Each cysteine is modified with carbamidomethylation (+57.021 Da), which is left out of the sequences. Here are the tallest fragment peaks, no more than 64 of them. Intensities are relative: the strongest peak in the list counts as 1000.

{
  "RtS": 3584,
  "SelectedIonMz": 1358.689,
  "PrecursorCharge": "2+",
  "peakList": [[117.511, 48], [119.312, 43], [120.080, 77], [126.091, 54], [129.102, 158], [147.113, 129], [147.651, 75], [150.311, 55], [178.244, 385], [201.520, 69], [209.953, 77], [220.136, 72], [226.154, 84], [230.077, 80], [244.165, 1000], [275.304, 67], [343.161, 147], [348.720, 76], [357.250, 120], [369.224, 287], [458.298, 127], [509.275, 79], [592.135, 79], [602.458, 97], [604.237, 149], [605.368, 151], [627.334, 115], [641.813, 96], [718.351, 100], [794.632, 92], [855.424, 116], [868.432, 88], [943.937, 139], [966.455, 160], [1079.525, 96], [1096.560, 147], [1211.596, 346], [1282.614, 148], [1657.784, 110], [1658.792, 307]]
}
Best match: unknown

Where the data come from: Organism of origin: Prevotella intermedia ATCC 25611 = DSM 20706. The sample: strain: ATCC 25611; medium: brain-heart infusion and tryptic soy broth with hemin, vitamin K and cysteine; time: 24 h growth. Protease used: trypsin. Analysis was carried out on Orbitrap Fusion Lumos.